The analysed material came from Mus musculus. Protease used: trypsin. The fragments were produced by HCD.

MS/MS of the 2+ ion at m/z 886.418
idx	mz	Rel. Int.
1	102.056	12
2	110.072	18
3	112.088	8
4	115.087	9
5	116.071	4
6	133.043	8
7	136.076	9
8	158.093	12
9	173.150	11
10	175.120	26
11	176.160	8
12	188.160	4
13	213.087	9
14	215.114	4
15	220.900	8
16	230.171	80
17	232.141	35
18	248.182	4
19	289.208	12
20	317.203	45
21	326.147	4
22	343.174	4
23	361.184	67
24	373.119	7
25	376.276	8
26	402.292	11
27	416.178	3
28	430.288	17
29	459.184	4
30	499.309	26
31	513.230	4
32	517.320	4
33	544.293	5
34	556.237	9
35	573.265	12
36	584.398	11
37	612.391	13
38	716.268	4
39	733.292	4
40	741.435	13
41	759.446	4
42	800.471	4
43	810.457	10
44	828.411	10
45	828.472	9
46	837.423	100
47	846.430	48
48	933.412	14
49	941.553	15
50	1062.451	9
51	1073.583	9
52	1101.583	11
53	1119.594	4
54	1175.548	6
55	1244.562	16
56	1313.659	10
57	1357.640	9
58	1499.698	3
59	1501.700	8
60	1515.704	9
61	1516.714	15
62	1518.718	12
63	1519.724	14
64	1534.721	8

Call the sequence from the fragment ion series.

The precursor sits at m/z 886.418 with charge 2+, so the neutral mass is 1770.821 Da.

From a start of water plus a proton (19.018), the y ions read from the C-terminal end:
y1 175.120: +156.102 = R
y2 232.141: +57.021 = G
y3 361.184: +129.043 = E
y5 573.265: +212.081 = possibly D + P (order not shown)
y6 733.292: +160.027 = C(+57.02)
y8 933.412: +200.120 = possibly L/I + S, or T + V (order not shown)
y9 1062.451: +129.039 = E
y10 1175.548: +113.097 = L/I
Last y ion to whole peptide (MH+): 596.28 = unidentified residues

b series, read from the N-terminus, beginning at a proton (1.007):
b1 317.203: +316.196 = S with the terminal +229.16
b2 430.288: +113.085 = L/I

Given the precursor mass, the b ion at 430.288 and the y ion at 1175.548 break bonds that are 167.00 apart: S(+79.97)

Result: [TMT6plex]-SLS[Phospho]LE<gap 200.120>C[Carbamidomethyl]<gap 212.081>EGR, incomplete where a mass is shown. L stands for leucine or isoleucine, which have the same mass.

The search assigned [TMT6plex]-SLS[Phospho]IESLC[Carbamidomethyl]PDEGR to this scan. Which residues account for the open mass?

- SL: calculated 200.116, observed 200.120
- PD: calculated 212.080, observed 212.081
Total: 1770.806 Da calculated, 1770.821 Da from the precursor.

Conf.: firm
Fragment assignments:
175.12	y1
232.14	y2
361.18	y3
573.27	y5
733.29	y6
933.41	y8
1062.45	y9
1175.55	y10
317.20	b1
430.29	b2
158.09	y1-NH3
215.11	y2-NH3
343.17	y3-H2O
459.18	y4-NH3
556.24	y5-NH3
716.27	y6-NH3
1244.56	y11-H3PO4
1357.64	y12-H3PO4
499.31	b3-H3PO4
612.39	b4-H3PO4
741.44	b5-H3PO4
828.47	b6-H3PO4
941.55	b7-H3PO4
1101.58	b8-H3PO4
1313.66	b10-H3PO4
289.21	a1
402.29	a2
837.42	precursor-H3PO4²⁺
213.09	internal PD
373.12	internal C[Carbamidomethyl]PD
102.06	immonium E
112.09	immonium R-NH3
133.04	immonium C(cam)
230.17	tag ion